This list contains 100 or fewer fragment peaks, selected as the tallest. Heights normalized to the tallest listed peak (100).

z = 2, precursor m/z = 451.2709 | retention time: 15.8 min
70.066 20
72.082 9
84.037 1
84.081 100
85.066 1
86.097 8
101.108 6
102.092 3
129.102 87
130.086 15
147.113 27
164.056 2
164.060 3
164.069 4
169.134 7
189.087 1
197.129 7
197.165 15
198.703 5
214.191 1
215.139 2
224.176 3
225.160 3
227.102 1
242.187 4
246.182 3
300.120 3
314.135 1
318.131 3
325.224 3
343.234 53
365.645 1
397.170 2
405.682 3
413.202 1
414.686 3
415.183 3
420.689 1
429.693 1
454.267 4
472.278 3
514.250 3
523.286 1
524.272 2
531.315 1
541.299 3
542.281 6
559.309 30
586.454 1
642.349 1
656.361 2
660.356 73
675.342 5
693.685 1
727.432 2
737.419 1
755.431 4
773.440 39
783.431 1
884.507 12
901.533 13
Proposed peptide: KITSEPVK
How sure: confident
Alternative assignments: -
Elemental formula: C40H72N10O13
Theoretical neutral mass: 900.5280 Da
Mass error: -0.9 ppm
Matched intensity: 89%
Measured neutral mass: 900.527 Da
Peaks accounted for: y1 (147.11) | y2 (246.18) | y4 (472.28) | y6 (660.36) | y7 (773.44) | b2 (242.19) | b3 (343.23) | b5 (559.31) | b6 (656.36) | b7 (755.43) | y1-H2O (129.10) | y1-NH3 (130.09) | y4-H2O (454.27) | y6-H2O (642.35) | b2-H2O (224.18) | b2-NH3 (225.16) | b3-H2O (325.22) | b5-H2O (541.30) | b5-NH3 (542.28) | b7-H2O (737.42) | a1 (101.11) | a2 (214.19) | a5 (531.32) | a7 (727.43) | precursor (901.53) | int. PV-CO (169.13) | int. TS (189.09) | int. PV (197.13) | int. IT (215.14) | int. EP (227.10) | int. TSE-H2O (300.12) | int. SEP (314.14) | int. TSE (318.13) | int. SEPV (413.20) | int. TSEP (415.18) | immonium P (70.07) | immonium V (72.08) | immonium K-NH3 (84.08) | immonium L/I (86.10)

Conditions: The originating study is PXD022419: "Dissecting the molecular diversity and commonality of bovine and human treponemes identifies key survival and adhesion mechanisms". The sample: organism: Treponema phagedenis; material: cell pellet. Proteins were subjected to digestion with trypsin. Data were collected on Q Exactive.